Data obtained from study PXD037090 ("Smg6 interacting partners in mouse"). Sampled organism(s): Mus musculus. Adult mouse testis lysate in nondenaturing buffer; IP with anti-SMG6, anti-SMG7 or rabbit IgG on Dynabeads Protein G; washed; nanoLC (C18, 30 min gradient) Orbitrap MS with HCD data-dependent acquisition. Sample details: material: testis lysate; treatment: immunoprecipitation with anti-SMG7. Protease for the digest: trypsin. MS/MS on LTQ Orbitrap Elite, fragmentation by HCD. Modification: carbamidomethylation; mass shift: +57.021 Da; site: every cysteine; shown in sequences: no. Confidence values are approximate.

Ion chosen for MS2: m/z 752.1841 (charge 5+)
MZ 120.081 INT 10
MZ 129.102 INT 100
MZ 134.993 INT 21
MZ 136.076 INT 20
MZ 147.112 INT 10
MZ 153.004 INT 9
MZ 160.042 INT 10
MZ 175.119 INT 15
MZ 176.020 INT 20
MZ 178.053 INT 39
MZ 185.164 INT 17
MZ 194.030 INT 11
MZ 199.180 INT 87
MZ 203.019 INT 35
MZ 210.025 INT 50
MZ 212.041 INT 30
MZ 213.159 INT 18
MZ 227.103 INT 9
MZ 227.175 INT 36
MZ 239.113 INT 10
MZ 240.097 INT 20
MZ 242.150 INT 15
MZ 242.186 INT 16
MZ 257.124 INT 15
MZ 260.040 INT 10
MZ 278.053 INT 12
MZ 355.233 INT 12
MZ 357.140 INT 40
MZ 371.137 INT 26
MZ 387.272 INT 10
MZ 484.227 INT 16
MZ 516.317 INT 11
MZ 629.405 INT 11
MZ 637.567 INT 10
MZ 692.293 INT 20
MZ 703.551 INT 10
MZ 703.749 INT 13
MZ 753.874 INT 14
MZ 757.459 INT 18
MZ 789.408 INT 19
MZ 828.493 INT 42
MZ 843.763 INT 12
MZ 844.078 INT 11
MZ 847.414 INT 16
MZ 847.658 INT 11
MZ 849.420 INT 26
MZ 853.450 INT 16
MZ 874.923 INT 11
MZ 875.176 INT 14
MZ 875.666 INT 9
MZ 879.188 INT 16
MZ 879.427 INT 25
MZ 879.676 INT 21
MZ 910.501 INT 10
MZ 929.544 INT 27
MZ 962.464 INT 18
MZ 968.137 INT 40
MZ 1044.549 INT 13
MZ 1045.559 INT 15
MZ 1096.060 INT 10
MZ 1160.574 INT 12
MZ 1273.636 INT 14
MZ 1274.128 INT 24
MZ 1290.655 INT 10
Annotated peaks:
ion	m/z
Y immonium	136.076
y(1)	175.119
a(2)	199.180
b(2)	227.175
b(3)	355.233
internal PGSD	357.140
y(3)	387.272
y(4)	516.317
y(5)	629.405
y(6)	757.459
y(13)++	789.408
y(7)	828.493
y(22)+++	849.420
y(14)++	853.450
y(8)	929.544
y(26)+++	968.137
y(19)++	1096.060
y(20)++	1160.574
y(22)++	1273.636
y(22)++ isotope	1274.128
Peptide call: LLQQMLKPGSDPEEGDEALKYYANHTAQIEIVR
Posterior probability: 0.90
Theoretical neutral mass: 3755.8829 Da
Mass error: +0.3 ppm
Matched intensity: 38%
Bonds covered: 15 of 32
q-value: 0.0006
From protein: Inositol 1,4,5-trisphosphate-gated calcium channel ITPR2 (Itpr2, Q9Z329)
Position in protein: 2121-2153
Taxon: Mus musculus